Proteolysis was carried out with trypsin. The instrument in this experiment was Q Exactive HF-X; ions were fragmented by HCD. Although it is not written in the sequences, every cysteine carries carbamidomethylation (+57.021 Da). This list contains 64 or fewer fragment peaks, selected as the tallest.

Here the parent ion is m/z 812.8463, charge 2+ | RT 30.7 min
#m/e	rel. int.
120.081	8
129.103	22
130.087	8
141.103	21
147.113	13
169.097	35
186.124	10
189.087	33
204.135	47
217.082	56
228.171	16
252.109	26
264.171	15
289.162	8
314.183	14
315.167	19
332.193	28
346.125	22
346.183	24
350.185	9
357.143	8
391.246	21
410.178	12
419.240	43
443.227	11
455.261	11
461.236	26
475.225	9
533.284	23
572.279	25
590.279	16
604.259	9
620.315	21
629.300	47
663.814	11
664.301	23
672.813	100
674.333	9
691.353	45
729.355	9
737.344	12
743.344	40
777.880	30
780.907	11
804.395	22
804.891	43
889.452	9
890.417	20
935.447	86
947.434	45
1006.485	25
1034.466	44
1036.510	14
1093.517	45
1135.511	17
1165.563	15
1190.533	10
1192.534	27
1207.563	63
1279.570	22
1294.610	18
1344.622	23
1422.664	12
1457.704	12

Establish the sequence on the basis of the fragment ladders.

For precursor m/z 812.8463 and charge 2+: neutral mass 1623.678 Da.

With water plus a proton (19.018) as the starting point, the y ladder from the C-terminus reads:
y? 289.162: +270.144 = a gap that could be N + R
y? 346.183: +57.021 = G
y? 475.225: +129.042 = E
y? 572.279: +97.054 = P
y? 629.300: +57.021 = G
y? 743.344: +114.044 = N
y? 890.417: +147.073 = F
y? 947.434: +57.017 = G
y? 1034.466: +87.032 = S
y? 1135.511: +101.045 = T
y? 1192.534: +57.023 = G
y? 1279.570: +87.036 = S
From the last y ion to the intact peptide (MH+): 345.12 = a gap, not read here

b series, N-terminal residue first, counted from a proton (1.007):
b2 217.082: +216.075 = a gap that could be D + T, or E + S
b3 346.125: +129.043 = E

So far the sequence reads {216.075}ESGTSGFNGPEG{270.144}, with masses in place of the unread parts.

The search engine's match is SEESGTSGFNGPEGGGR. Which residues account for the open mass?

Gap 216.075 -> SE (216.075)
Gap 270.144 -> GGR (270.144)
The peptide's calculated mass is 1623.676 Da.

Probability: 0.99
Labelled peaks:
ion	m/z
immonium F	120.081
a2	189.087
b2	217.082
y3	289.162
b3	346.125
y4	346.183
y5	475.225
y6	572.279
y7	629.300
y8	743.344
y9	890.417
y10	947.434
y11	1034.466
y12	1135.511
y13	1192.534
y14	1279.570
Probable co-eluting peptide: APIHNSAPTFEEQGK (2+), giving y1 147.113, b2 169.097, y2 204.135, y3 332.193, b4 419.240, y4 461.236, b5 533.284, y5 590.279, b6 620.315, b7 691.353, y6 737.344, b9 889.452, y8 935.447, y9 1006.485, y10 1093.517, b11 1165.563, y11 1207.563, b12 1294.610, y12 1344.622, b13 1422.664, y13 1457.704